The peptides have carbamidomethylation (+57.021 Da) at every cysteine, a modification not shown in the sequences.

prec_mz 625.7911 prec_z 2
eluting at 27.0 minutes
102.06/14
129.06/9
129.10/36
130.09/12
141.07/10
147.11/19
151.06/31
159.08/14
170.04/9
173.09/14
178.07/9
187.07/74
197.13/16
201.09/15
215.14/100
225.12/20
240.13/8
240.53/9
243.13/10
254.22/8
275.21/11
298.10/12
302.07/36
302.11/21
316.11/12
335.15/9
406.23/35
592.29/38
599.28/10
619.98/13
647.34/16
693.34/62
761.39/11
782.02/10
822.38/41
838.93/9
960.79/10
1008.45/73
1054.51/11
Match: ELGEETGEASTK
Probability: 99%
Alternative assignments: n/a
Error: +0.2 ppm
Share of listed intensity explained: 69%
Residues the ladder does not order: E1-L2, G3-E4, G7-E8, A9-T11
What each peak is:
- a(1), 102.06
- y(1)-H2O, 129.10
- y(1)-NH3, 130.09
- internal TG-H2O, 141.07
- y(1), 147.11
- internal TG, 159.08
- internal EA-CO, 173.09
- internal GE, 187.07
- internal EA, 201.09
- a(2), 215.14
- b(2)-H2O, 225.12
- b(2), 243.13
- internal GEE-H2O, 298.10
- internal GEE, 316.11
- y(4), 406.23
- y(6), 592.29
- y(7), 693.34
- y(8), 822.38
- y(10), 1008.45

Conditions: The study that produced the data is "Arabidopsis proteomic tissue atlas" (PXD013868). The sample was taken from Arabidopsis thaliana. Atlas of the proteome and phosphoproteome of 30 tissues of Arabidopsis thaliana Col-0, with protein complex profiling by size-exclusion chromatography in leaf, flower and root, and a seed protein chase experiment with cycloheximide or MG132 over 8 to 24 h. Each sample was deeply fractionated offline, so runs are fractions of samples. The digesting enzyme was trypsin. Instrument and fragmentation method: Q Exactive HF, HCD.